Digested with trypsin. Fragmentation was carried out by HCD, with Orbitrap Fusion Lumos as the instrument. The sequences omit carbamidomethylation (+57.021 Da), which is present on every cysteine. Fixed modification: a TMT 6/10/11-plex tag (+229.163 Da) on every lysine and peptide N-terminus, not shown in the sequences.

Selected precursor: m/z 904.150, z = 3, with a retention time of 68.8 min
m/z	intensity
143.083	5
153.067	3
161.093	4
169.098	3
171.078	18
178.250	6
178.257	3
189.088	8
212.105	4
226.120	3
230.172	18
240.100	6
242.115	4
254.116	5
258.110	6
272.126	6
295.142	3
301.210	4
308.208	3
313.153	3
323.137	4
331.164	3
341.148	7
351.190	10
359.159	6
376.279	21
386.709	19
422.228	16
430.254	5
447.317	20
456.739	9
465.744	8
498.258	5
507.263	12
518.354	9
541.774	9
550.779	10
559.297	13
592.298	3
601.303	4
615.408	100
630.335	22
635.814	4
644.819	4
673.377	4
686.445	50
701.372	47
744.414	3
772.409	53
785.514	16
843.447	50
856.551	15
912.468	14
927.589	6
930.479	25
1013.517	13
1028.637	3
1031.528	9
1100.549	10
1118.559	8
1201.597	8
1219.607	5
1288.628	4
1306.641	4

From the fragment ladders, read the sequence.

Given a precursor m/z of 904.150 and a charge of 3+, the neutral mass equals 2709.428 Da.

With water plus a proton (19.018) as the starting point, the y ladder from the C-terminus reads:
y1 376.279: +357.261 = K(+229.16)
y2 447.317: +71.038 = A
y3 518.354: +71.037 = A
y4 615.408: +97.054 = P
y5 686.445: +71.037 = A
y6 785.514: +99.069 = V
y7 856.551: +71.037 = A
y8 927.589: +71.038 = A
y9 1028.637: +101.048 = T
Subtract the last y ion from the whole peptide (MH+): 1681.80 = a stretch that the mass alone does not identify

Starting from a proton (1.007), the b series reads from the N-terminus:
b1 301.210: +300.203 = A with the terminal +229.16
b2 430.254: +129.044 = E
b3 559.297: +129.043 = E
b4 630.335: +71.038 = A
b5 701.372: +71.037 = A
b6 772.409: +71.037 = A
b7 843.447: +71.038 = A
b8 930.479: +87.032 = S
b9 1031.528: +101.049 = T
b10 1118.559: +87.031 = S
b11 1219.607: +101.048 = T
b12 1306.641: +87.034 = S

Between the cleavages of b 1306.641 and y 1028.637, by the precursor mass: 376.16 = a stretch that the mass alone does not identify

So far the sequence reads AEEAAAASTSTS<gap 376.16>TAAVAPAAK, with masses in place of the unread parts.

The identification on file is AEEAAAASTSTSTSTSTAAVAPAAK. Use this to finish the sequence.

376.16 Da is TSTS, whose residues add up to 376.159.
The peptide's calculated mass is 2709.407 Da.

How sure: 0.99
Annotation: 615.408 is y4+ | 772.409 is b6+ | 843.447 is b7+ | 686.445 is y5+ | 701.372 is b5+ | 930.479 is b8+ | 630.335 is b4+ | 376.279 is y1+ | 447.317 is y2+ | 230.172 is tag ion | 171.078 is internal ST-H2O | 785.514 is y6+ | 856.551 is y7+ | 912.468 is b8-H2O+ | 1013.517 is b9-H2O+ | 559.297 is b3+ | 1100.549 is b10-H2O+ | 518.354 is y3+ | 1031.528 is b9+ | 1201.597 is b11-H2O+ | 1118.559 is b10+ | 189.088 is internal ST | 927.589 is y8+ | 272.126 is internal EAA | 430.254 is b2+ | 1219.607 is b11+ | 254.116 is internal EAA-H2O | 143.083 is internal AA | 1306.641 is b12+ | 161.093 is internal ST-CO | 1288.628 is b12-H2O+ | 673.377 is a5+ | 301.210 is b1+ | 1028.637 is y9+ | 744.414 is a6+ | 308.208 is y4++ | 331.164 is internal AAST | 169.098 is internal AP